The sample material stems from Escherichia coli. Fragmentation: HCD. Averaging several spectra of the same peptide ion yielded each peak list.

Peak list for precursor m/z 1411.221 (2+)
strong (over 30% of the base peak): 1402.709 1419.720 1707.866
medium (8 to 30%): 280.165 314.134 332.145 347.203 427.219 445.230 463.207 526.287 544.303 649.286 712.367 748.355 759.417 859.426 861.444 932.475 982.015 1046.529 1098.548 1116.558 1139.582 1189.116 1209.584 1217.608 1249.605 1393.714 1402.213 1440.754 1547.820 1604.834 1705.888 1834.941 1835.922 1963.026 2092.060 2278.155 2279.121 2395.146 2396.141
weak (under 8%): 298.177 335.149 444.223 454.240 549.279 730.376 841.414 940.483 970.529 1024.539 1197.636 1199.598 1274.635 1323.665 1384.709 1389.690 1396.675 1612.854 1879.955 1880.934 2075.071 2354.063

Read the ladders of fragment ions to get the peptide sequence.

From precursor m/z 1411.221 and charge 2+, the neutral mass comes to 2820.427 Da.

We read the y series from the C-terminus, starting from water plus a proton (19.018):
y ion 335.149: +316.131 = an unresolved gap
y ion 463.207: +128.058 = Q
y ion 649.286: +186.079 = W
y ion 748.355: +99.069 = V
y ion 861.444: +113.089 = L/I
y ion 932.475: +71.031 = A
y ion 1046.529: +114.054 = N
y ion 1209.584: +163.055 = Y
y ion 1419.720: +210.136 = a gap (could be L/I + P, in either order)
y ion 1547.820: +128.100 = K
y ion 1604.834: +57.014 = G
y ion 1705.888: +101.054 = T
y ion 1834.941: +129.053 = E
y ion 1963.026: +128.085 = K
y ion 2092.060: +129.034 = E
y ion 2278.155: +186.095 = W
Last y -> MH+ (whole peptide): 543.28 = an unresolved gap

b series (read from the N-terminus; start 1.007, a proton):
b ion 332.145: +331.138 = an unresolved gap
b ion 445.230: +113.085 = L/I
b ion 544.303: +99.073 = V
b ion 730.376: +186.073 = W
b ion 859.426: +129.050 = E
b ion 1116.558: +257.132 = a gap (could be A + W, or E + K, or R + T, in either order)
b ion 1217.608: +101.050 = T
b ion 1274.635: +57.027 = G
b ion 1612.854: +338.219 = an unresolved gap

From these steps alone: <gap 331.138>LVWEKETGK<gap 210.136>YNALVWQ<gap 316.131>. Any L could be I.

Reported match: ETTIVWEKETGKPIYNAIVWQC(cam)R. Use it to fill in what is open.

331.138 Da is ETT, whose residues add up to 331.138.
210.136 Da is PI, whose residues add up to 210.137.
316.131 Da is C(cam)R, whose residues add up to 316.132.
The peptide's calculated mass is 2820.427 Da.

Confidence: very strong
Fragment annotation: [(314.134, "b3-18"), (332.145, "b3"), (335.149, "y2"), (427.219, "b4-18"), (444.223, "WEK internal"), (445.230, "b4"), (463.207, "y3"), (526.287, "b5-18"), (544.303, "b5"), (649.286, "y4"), (712.367, "b6-18"), (730.376, "b6"), (748.355, "y5"), (841.414, "b7-18"), (859.426, "b7"), (861.444, "y6"), (932.475, "y7"), (982.015, "y16^2"), (1046.529, "y8"), (1098.548, "b9-18"), (1116.558, "b9"), (1139.582, "y18^2"), (1189.116, "y19^2"), (1199.598, "b10-18"), (1209.584, "y9"), (1217.608, "b10"), (1274.635, "b11"), (1384.709, "b12-18"), (1402.213, "prec-18^2"), (1402.709, "b12"), (1419.720, "y11"), (1547.820, "y12"), (1604.834, "y13"), (1612.854, "b14"), (1705.888, "y14"), (1834.941, "y15"), (1835.922, "y15 isotope"), (1963.026, "y16"), (2075.071, "y17-17"), (2092.060, "y17"), (2278.155, "y18"), (2279.121, "y18 isotope")]